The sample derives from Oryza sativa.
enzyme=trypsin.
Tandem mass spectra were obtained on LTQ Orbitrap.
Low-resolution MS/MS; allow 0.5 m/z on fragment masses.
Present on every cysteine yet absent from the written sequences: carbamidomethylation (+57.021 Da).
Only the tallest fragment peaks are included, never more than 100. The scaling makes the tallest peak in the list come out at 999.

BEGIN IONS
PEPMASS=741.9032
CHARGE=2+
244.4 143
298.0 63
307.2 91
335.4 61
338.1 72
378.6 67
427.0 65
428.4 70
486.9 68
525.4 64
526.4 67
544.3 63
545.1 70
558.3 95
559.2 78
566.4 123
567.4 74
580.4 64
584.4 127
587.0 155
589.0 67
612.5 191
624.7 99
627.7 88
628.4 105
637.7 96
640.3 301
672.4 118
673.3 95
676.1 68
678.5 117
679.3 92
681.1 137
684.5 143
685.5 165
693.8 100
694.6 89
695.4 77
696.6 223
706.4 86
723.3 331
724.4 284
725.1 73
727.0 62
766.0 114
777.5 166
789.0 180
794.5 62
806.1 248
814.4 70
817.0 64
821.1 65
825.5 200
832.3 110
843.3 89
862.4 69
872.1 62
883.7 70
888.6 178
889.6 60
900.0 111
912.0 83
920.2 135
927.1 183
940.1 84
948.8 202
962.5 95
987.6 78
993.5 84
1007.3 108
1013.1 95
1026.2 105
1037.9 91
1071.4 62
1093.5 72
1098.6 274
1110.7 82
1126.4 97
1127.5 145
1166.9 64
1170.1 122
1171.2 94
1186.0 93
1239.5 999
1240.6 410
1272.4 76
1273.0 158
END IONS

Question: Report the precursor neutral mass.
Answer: Evaluating 2 × (m/z − 1.00728) gives 1481.792 Da.

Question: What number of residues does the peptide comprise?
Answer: 13 residues.

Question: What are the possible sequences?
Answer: LPSSPDVFPWLKP
Estimated probability: 99%

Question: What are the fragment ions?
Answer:
m/z 244.4: y2
m/z 525.4: y4-H2O
m/z 526.4: y4-NH3
m/z 640.3: y5
m/z 678.5: b7-H2O
m/z 685.5: y12²⁺
m/z 696.6: b7
m/z 825.5: b8-H2O
m/z 843.3: b8
m/z 1098.6: y9
m/z 1239.5: b11
m/z 1240.6: b11 isotope